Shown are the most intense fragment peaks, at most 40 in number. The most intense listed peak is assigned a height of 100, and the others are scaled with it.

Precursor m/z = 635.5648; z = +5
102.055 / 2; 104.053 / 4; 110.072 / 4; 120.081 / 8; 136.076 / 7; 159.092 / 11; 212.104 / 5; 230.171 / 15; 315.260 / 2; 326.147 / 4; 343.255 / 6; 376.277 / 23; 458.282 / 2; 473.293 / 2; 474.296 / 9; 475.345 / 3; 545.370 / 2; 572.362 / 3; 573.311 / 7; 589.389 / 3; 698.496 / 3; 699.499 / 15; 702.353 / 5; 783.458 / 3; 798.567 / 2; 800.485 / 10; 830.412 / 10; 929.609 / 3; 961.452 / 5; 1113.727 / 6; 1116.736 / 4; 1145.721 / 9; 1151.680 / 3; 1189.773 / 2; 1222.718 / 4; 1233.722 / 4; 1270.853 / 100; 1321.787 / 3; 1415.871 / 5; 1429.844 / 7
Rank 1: (+229.16)-VFGPTIVAHAVPNPDPVTMLQDIK(+229.16)R
Probability: 60%
Annotated peaks: Imm-M = 104.053, Imm-H = 110.072, Imm-F = 120.081, intact tag = 230.171, b9 = 1151.680, b10 = 1222.718, y8 = 1233.722, b11 = 1321.787, y10 = 1429.844

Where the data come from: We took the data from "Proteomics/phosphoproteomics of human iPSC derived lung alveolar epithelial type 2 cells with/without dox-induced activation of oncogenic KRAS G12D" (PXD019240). Biological source: Homo sapiens. The sample: strain: iPSC line with NKX2-1 GFP and SFTPC tdTomato reporters; material: iPSC-derived alveolar epithelial type 2 cells; genotype: doxycycline-inducible KRAS G12D in AAVS1; extract: whole proteome; tmt mix: doxycycline vs vehicle. The proteins had been digested by trypsin. The instrument used was Q Exactive HF-X. Processing: isotope clusters collapsed and converted to charge 1; other peaks left as measured.